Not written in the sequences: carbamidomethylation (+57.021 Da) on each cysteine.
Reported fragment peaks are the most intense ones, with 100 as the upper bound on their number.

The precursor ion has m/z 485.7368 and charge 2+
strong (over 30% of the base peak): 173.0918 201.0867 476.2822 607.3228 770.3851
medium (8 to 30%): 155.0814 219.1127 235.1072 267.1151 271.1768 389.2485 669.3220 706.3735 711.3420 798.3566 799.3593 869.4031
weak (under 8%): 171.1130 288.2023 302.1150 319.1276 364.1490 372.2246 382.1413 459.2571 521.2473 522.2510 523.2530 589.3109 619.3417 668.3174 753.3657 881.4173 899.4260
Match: AEYMSTIR
Confidence in the match: confident
Modified residues: none
Share of listed intensity explained: 70%
Bond coverage: 6 of 7
Measured neutral mass: 969.459 Da
Identified fragments: 288.2023 [y2 +IR] | 389.2485 [y3 +T] | 476.2822 [y4 +S] | 607.3228 [y5 +M] | 770.3851 [y6 +Y] | 899.4260 [y7 +E] | 201.0867 [b2 +AE] | 364.1490 [b3 +Y] | 271.1768 [y2-17] | 372.2246 [y3-17] | 459.2571 [y4-17] | 589.3109 [y5-18] | 753.3657 [y6-17] | 881.4173 [y7-18] | 173.0918 [a2] | 382.1413 [int(YMS)]

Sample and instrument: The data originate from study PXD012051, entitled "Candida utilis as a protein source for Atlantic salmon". The sample derives from Salmo salar. Sample conditions: material: blood plasma. Peptides were generated by digestion with trypsin. Spectrometer: Q Exactive.